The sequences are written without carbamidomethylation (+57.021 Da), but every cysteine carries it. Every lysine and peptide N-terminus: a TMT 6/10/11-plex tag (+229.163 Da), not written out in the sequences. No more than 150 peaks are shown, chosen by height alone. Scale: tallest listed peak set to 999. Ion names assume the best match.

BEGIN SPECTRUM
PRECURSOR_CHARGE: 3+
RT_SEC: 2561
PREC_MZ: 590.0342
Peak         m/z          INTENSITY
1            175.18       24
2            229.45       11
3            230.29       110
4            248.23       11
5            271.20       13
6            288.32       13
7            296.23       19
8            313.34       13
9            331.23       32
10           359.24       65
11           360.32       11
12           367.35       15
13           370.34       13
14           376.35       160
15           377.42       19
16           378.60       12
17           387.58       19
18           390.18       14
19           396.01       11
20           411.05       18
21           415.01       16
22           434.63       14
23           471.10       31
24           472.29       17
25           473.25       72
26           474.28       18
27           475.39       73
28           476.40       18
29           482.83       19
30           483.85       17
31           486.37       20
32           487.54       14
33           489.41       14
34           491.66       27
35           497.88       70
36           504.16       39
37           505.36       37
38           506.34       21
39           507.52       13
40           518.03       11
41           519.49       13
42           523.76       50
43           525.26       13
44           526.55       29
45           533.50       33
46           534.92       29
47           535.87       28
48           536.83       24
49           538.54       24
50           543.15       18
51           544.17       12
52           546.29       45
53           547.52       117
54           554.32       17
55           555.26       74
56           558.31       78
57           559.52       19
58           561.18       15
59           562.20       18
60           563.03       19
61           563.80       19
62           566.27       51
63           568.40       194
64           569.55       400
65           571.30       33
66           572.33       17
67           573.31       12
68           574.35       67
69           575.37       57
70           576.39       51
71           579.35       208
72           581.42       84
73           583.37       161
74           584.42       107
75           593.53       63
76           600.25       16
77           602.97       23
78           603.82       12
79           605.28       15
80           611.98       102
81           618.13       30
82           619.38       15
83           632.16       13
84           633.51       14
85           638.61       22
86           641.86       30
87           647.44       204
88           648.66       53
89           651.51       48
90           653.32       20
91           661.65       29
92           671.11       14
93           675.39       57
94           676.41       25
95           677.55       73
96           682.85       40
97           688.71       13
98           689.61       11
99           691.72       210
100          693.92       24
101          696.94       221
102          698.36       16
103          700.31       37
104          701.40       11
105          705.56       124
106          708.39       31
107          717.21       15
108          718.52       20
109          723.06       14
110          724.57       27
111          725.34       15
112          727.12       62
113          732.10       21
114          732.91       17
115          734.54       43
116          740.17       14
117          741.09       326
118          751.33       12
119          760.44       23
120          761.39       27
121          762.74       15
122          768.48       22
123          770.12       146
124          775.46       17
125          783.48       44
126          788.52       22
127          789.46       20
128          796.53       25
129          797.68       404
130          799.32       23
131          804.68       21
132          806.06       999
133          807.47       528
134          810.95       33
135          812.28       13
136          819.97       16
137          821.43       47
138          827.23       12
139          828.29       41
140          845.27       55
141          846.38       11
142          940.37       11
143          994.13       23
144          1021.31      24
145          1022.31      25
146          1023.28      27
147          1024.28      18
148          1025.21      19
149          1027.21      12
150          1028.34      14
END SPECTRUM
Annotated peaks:
175.18,y1
486.37,y4
583.37,y5
705.56,y10++
359.24,b1
473.25,b2
700.31,b4
691.72,b8++
741.09,b9++
797.68,b10++
568.40,b3-H2O
331.23,a1
558.31,a3
360.32,b1 isotope
474.28,b2 isotope
701.40,b4 isotope
Best hit: ENINQKPVVLR
Posterior probability: 99%
Close rivals: none
Theoretical neutral mass: 1767.0772 Da
Precursor error: +2.0 ppm
Explained intensity: 22%
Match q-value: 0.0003
Protein: DnaJ homolog subfamily C member 13 (DNAJC13, O75165)
Residues: 736-746

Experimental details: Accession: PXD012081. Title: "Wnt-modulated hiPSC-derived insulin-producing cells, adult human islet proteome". The sample analysed here came from Homo sapiens. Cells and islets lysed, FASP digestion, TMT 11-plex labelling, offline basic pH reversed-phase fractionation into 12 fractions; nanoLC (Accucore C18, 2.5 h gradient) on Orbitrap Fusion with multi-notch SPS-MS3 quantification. Sample conditions: run type: fraction series; material: hiPSC-derived pancreatic endocrine cells and adult pancreatic islets (mixed in TMT pool); extract: basic pH reversed-phase peptide fraction. Enzyme used for proteolysis: trypsin. For these measurements the instrument was Orbitrap Fusion and fragmentation was done by CID. Low-resolution MS/MS; allow 0.5 m/z on fragment masses.